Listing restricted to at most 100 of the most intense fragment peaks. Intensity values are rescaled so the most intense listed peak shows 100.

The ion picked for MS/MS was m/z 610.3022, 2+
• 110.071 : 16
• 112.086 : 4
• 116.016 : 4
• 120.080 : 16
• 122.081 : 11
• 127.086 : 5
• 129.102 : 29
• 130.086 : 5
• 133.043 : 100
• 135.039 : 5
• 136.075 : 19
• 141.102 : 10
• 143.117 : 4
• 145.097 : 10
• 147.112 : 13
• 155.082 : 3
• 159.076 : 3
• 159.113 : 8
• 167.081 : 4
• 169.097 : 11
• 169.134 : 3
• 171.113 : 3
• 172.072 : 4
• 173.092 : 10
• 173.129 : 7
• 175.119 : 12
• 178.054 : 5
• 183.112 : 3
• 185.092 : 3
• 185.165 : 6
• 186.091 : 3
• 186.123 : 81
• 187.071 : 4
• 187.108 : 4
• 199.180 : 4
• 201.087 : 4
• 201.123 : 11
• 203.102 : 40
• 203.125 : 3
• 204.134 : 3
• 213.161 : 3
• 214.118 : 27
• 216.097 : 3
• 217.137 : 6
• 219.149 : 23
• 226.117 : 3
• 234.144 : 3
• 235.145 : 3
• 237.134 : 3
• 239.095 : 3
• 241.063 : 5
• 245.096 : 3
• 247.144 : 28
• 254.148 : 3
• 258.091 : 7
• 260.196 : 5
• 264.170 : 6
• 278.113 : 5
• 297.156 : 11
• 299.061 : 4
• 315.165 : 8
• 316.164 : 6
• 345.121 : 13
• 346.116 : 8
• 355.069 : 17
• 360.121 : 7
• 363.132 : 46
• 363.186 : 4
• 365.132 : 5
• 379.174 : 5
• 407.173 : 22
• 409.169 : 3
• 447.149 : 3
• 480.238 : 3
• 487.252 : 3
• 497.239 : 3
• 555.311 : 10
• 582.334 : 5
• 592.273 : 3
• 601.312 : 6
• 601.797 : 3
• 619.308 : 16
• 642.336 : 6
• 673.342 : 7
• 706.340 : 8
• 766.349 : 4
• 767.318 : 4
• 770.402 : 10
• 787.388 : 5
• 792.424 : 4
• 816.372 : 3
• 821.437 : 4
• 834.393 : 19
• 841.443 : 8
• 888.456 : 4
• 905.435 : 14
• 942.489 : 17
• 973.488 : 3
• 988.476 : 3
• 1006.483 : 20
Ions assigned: y1 +K = 147.112; y2 +I = 260.196; y5 +PM[+15.9949]D = 619.308; y6 +S = 706.340; y8 +GA = 834.393; y9 +A = 905.435; y10 +T = 1006.483; b2 +NV = 214.118; b3 +T = 315.165; y1-H2O = 129.102; y1-NH3 = 130.086; y5-CH4SO = 555.311; y8-CH4SO = 770.402; y9-CH4SO = 841.443; y10-CH4SO = 942.489; y10-H2O = 988.476; b3-H2O = 297.156; a2 = 186.123; int. GAS = 216.097; int. PM[+15.9949]D = 360.121
ID: NVTAGASPM[+15.9949]DIK (0.99)
Modifications: oxidation on M9
Formula: C50H86N14O19S
Explained intensity: 32%
Cleavages seen: 7 of 11
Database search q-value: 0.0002
Neutral mass: 1218.590 Da
Residues whose order the peaks leave open: N1-V2, G5-A6, P8-D10

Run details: Sample details: organism: human gut metagenome; material: feces (ex vivo cultured gut microbiota). Protease for the digest: trypsin. Run on Orbitrap Exploris 480, fragmented with HCD.